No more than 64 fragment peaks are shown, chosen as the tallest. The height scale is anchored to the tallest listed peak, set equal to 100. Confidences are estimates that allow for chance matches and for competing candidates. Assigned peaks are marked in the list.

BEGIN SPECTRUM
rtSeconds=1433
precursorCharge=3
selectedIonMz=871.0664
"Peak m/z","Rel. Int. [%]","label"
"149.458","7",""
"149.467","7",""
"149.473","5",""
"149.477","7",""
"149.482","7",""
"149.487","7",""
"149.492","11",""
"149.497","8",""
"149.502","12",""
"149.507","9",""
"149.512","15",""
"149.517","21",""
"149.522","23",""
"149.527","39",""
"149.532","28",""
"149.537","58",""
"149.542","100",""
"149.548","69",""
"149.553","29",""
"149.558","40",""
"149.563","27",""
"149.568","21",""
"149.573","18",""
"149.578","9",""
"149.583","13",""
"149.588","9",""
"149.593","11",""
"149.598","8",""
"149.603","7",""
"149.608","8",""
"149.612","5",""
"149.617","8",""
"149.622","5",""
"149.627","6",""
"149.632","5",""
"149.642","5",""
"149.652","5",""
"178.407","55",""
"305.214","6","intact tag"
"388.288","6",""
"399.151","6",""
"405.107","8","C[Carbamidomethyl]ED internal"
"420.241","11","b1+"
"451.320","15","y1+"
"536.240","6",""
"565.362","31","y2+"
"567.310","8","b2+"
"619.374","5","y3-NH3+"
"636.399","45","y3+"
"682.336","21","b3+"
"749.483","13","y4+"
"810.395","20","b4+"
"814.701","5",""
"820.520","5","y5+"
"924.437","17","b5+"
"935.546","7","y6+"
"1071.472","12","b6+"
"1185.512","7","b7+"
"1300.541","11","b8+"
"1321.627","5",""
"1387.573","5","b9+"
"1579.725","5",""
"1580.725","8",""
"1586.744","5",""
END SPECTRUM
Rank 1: [TMTpro]-DFDQNM[Oxidation]NDSC[Carbamidomethyl]EDALANK[TMTpro]
Certainty: near certain
Mods: a TMTpro tag on the N-terminus, oxidation on M6, carbamidomethylation on C10 and a TMTpro tag on K17 | Elemental formula: C94[13C]14H169N25[15N]4O41S2 | Calculated monoisotopic mass: 2610.1823 Da | Explained intensity: 24% | Bonds covered: 15 of 16 | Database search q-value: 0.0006 | Protein match: Centrosomal protein of 170 kDa protein B (CEP170B, Q9Y4F5) | Location: 1405-1421 | Species: Homo sapiens | Order not fixed by the main ion series: C10-E11

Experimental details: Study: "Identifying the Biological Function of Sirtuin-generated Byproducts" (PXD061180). Sampled organism(s): Homo sapiens. The sample: strain: HCT116; material: cell lysate; extract: soluble fraction after 48-58 °C heat gradient; multiplexed treatments: water control, O-acetyl-ADP-ribose, ADP-ribose, nicotinamide, NAD, AMP (1 mM each). Peptides were produced with trypsin as the protease. Instrument and fragmentation method: Orbitrap Fusion Lumos, HCD.